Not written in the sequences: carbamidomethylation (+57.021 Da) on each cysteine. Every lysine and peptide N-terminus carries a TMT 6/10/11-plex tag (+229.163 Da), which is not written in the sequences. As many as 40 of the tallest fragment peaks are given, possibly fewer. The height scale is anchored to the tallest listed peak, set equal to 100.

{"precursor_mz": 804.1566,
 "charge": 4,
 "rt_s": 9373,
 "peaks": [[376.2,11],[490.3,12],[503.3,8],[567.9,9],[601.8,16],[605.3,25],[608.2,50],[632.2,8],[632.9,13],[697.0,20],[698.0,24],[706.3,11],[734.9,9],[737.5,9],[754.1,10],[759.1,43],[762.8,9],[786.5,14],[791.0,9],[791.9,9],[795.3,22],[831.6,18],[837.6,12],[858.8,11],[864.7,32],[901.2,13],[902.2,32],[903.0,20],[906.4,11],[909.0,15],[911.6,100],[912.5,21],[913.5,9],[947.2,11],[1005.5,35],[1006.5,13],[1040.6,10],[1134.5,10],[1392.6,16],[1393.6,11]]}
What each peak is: 376.2 [y1 +K] | 490.3 [y2 +N] | 605.3 [y3 +D] | 706.3 [y11++] | 762.8 [y12++ +L] | 911.6 [y15++ +PAE] | 1040.6 [y17++ +EE] | 906.4 [b6] | 1134.5 [b8 +VE] | 567.9 [b8++] | 1392.6 [b10 +EE] | 902.2 [b14++] | 503.3 [y7++ or b7++] | 1005.5 [y7 or b7] | 1393.6 [b10 iso1]
Rank 1: LIDDYGVEEEPAELPEGTSLTVDNK with a sodium ion in place of a proton (+21.982 Da); the site is not settled
How sure: possible, 40%
Neutral mass: 3212.597 Da

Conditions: The sample was sourced from Homo sapiens. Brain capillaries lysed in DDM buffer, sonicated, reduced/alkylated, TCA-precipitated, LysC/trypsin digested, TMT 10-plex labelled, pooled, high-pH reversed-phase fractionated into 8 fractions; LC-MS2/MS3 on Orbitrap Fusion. Protein digestion was performed with trypsin. Acquired on Orbitrap Fusion with CID. Fragment masses are of low resolution, good to about 0.5 m/z.